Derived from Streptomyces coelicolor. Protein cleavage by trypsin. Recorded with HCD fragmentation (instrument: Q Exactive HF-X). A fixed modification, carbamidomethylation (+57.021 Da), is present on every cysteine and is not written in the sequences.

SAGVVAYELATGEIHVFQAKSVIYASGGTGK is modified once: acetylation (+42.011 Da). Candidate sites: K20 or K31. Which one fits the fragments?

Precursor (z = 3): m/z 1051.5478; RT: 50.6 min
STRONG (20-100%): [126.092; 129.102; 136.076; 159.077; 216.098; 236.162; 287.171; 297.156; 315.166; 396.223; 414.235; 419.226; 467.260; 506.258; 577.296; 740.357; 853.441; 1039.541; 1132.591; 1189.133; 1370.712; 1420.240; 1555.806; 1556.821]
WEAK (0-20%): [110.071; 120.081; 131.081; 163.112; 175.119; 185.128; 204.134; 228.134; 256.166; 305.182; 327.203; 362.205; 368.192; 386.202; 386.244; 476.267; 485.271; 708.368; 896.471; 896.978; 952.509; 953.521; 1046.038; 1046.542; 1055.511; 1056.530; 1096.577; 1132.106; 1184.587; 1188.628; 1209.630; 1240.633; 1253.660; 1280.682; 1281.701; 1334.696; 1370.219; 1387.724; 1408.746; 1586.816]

The assignment to K20 agrees with y6 at 506.258, y7 at 577.296 and y8 at 740.357, while the assignment to K31 does not. The residue carrying it is K20: SAGVVAYELATGEIHVFQAK(+42.01)SVIYASGGTGK.

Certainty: very high, 99%
Marked peaks: 204.134: y2, 305.182: y3, 362.205: y4, 419.226: y5, 506.258: y6, 577.296: y7, 740.357: y8, 853.441: y9, 952.509: y10, 1039.541: y11, 1209.630: y12, 1280.682: y13, 1408.746: y14, 1555.806: y15, 896.471: y17^2, 1046.038: y20^2, 1096.577: y21^2, 1132.106: y22^2, 1188.628: y23^2, 1334.696: y25^2, 1370.219: y26^2, 159.077: b2, 216.098: b3, 315.166: b4, 414.235: b5, 485.271: b6, 129.102: y1-18, 287.171: y3-18, 297.156: b4-18, 396.223: b5-18, 467.260: b6-18, 1387.724: b27-17^2, 131.081: a2, 185.128: LA internal, 228.134: AGV internal, 256.166: GVV internal, 327.203: AGVV internal, 110.071: immonium H, 120.081: immonium F, 126.092: immonium K(ac)-17, 136.076: immonium Y, 896.978: y17^2 isotope, 953.521: y10 isotope, 1046.542: y20^2 isotope, 1189.133: y23^2 isotope, 1370.712: y26^2 isotope, 1556.821: y15 isotope